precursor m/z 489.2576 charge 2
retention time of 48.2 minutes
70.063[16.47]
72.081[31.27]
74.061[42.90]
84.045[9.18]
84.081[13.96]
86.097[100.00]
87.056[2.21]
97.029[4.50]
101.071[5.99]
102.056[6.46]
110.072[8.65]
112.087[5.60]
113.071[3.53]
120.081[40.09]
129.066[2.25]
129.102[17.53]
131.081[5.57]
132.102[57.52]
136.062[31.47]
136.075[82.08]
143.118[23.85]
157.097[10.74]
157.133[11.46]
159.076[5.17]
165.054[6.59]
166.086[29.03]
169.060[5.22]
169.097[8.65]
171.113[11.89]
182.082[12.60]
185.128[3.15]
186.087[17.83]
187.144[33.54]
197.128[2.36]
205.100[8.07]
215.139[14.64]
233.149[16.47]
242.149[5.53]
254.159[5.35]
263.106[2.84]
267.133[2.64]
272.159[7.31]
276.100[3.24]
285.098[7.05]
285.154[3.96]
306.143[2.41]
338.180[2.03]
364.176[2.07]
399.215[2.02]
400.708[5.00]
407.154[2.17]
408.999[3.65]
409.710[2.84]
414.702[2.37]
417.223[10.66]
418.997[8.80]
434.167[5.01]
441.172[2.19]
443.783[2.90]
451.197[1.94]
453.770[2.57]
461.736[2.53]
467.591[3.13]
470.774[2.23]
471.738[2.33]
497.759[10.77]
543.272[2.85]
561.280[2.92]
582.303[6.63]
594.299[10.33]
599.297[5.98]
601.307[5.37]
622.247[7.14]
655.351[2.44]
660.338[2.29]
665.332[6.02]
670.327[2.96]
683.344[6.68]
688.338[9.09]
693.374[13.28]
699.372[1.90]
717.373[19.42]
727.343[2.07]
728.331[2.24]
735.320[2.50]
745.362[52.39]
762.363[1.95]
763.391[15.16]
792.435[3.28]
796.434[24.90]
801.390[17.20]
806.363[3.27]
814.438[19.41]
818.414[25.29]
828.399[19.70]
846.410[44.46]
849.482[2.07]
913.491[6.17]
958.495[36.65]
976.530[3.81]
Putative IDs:
- YPRPSSGTL, probability 0.99
Elemental formula: C43H68N12O14
Monoisotopic mass: 976.4978 Da
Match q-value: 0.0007
From protein: Disabled homolog 2-interacting protein (DAB2IP, Q5VWQ8)
Location: 945-953
Precursor neutral mass: 976.501 Da
Order taken from the database: P2-R3, P4-S5
Identified fragments:
ion	m/z
immonium L/I	86.097
immonium Y	136.075
y1	132.102
b7	745.362
b8	846.410
immonium T	74.061
a8	818.414
y8-18	796.434
b8-18	828.399
y8	814.438
immonium P	70.063
y2	233.149
y2-18	215.139
b3	417.223
b6	688.338
y3-18	272.159
immonium R-17	112.087
int(GT-28)	131.081
b5	601.307
int(PR)	254.159
int(GT)	159.076
b6-18	670.327
y6	561.280
y6-18	543.272
b8-18^2+	414.702
b7-17	728.331
b7-18	727.343
b7-18^2+	364.176
b3-18	399.215
y7-18	699.372

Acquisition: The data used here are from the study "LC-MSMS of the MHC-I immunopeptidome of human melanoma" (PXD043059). Sample origin: Homo sapiens. Undigested sample; no protease applied. The measurements were made on orbitrap.